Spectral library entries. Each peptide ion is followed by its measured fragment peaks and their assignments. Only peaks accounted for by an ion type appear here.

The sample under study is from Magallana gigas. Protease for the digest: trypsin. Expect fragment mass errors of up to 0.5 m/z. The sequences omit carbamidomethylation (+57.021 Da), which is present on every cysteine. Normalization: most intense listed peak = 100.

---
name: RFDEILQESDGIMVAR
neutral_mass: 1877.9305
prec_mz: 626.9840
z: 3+
mzs: [476.28, 516.37, 559.67, 608.43, 617.47, 646.14, 661.37, 702.54, 761.28, 767.71, 774.31, 817.61, 848.50]
intensities: [60, 29, 16, 30, 100, 48, 18, 83, 19, 40, 19, 44, 18]
annotation: ["y(4)", "b(8)(2+)", "b(9)(2+)", "b(10)-H2O(2+)", "b(10)(2+)", "y(6)", "b(5)", "b(12)(2+)", "y(7)", "b(13)(2+)", "b(6)", "b(14)(2+)", "y(8)"]
Confidence in the match: 0.99

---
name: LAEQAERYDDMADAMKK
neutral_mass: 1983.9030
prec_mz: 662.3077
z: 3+
mzs: [397.89, 455.45, 477.34, 538.89, 558.02, 592.34, 601.04, 624.99, 645.46, 737.04, 755.11, 772.58, 790.32, 794.44, 836.61, 892.15, 901.13, 909.42, 936.64, 1076.59]
intensities: [11, 9, 19, 9, 6, 13, 26, 13, 7, 24, 11, 34, 6, 11, 42, 24, 100, 11, 31, 9]
annotation: ["y(7)(2+)", "y(8)(2+)", "y(4)", "b(9)(2+)", "y(14)(3+)", "y(5)", "y(15)(3+)", "y(16)(3+)", "y(6)-H2O", "y(12)(2+)", "b(13)(2+)", "y(13)(2+)", "b(14)(2+)", "y(7)", "y(14)(2+)", "y(15)-H2O(2+)", "y(15)(2+)", "y(8)", "y(16)(2+)", "b(9)"]
Confidence in the match: 0.99